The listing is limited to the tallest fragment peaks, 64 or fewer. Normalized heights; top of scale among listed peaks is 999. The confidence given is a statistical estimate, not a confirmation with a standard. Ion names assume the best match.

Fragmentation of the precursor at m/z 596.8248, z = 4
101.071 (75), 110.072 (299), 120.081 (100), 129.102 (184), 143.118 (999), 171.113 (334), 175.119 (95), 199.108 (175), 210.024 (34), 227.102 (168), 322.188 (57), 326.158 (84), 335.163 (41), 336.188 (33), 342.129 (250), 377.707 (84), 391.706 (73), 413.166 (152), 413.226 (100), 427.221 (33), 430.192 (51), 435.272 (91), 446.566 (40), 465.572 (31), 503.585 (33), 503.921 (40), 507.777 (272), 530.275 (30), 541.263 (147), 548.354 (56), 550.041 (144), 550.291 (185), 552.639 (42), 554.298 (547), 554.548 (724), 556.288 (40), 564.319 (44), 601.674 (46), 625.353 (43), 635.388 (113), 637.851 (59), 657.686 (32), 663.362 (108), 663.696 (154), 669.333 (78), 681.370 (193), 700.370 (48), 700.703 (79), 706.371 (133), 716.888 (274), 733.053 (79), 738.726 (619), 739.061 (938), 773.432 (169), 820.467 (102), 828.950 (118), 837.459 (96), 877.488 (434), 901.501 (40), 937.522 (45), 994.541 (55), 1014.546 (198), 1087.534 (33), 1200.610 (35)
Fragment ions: y1 +R (175.119) | y2 +F (322.188) | y3 +L (435.272) | y4 +L (548.354) | y5 +S (635.388) | y7 +NA (820.467) | y8 +G (877.488) | y9 +H (1014.546) | y9^2 (507.777) | y10^2 +L (564.319) | y11^2 +F (637.851) | y12^2 +S (681.370) | y13^2 +A (716.888) | y14^2 +L (773.432) | y15^2 +Q (837.459) | y16^2 +K (901.501) | y18^2 +DA (994.541) | y18^3 (663.362) | y19^3 +E (706.371) | y20^3 +P (738.726) | y20^4 (554.298) | b2 +AV (171.113) | y15-NH3^2 (828.950) | a2 (143.118) | PE-CO internal (199.108) | PE internal (227.102) | PED internal (342.129) | PEDA internal (413.166) | PEDAK internal (541.263) | immonium Q (101.071) | immonium H (110.072) | immonium F (120.081) | y20^4 iso1 (554.548) | y18^3 iso1 (663.696) | y20^3 iso1 (739.061)
Candidate sequences:
1. AVPEDAKQLASFLHGNASLLFR 99%
Formula: C108H170N30O31 | Monoisotopic mass: 2383.2648 Da | Precursor error: +2.2 ppm | Intensity explained: 82% | Protein: Breast cancer anti-estrogen resistance protein 1 (BCAR1, P56945) | Location: 585-606 | Order not fixed by the main ion series: A1-V2, D5-A6, N16-A17

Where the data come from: The biological material was derived from Homo sapiens. Experimental condition: strain: HUVEC; material: endothelial cell lysate immunoprecipitate; genotype: p130Cas 15F mutant overexpression; treatment: VEGF; time: 60 min; extract: p130Cas IP; method: nanoLC-MS/MS Q Exactive, label-free DDA. The protease here was trypsin. Method used for fragmentation: HCD.